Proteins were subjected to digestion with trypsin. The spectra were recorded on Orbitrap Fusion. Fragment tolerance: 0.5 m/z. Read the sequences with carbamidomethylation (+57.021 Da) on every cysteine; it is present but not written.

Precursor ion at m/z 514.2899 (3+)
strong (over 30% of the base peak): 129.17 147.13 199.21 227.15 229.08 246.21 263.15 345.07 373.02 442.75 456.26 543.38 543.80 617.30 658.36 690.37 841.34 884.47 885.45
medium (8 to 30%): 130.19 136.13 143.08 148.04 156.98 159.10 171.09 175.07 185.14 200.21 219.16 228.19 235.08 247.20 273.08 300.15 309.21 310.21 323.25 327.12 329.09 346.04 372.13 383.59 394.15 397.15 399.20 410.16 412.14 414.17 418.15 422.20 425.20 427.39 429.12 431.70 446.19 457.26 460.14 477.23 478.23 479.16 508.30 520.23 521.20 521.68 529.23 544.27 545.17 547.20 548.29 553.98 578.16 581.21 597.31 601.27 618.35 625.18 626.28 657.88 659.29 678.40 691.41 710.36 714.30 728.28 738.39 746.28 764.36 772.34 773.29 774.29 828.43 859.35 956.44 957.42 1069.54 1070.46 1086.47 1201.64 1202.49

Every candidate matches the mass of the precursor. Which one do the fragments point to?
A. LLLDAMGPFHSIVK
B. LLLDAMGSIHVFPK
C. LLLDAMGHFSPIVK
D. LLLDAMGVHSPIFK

LLLDAMGHFSPIVK, candidate C. Counting the matched b and y ions gives 15 for A, 12 for B, 18 for C and 14 for D.

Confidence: very strong
Peak labels: 199.21: a2 | 884.47: y8 | 227.15: b2 | 246.21: y2 | 442.75: y8²⁺ | 543.38: y5 | 147.13: y1 | 690.37: y6 | 456.26: y4 | 129.17: y1-H2O | 885.45: y8 13C | 601.27: y11²⁺ | 657.88: y12²⁺ | 714.30: b7 or y13²⁺ | 691.41: y6 13C | 414.17: y7²⁺ | 1201.64: y11 | 457.26: y4 13C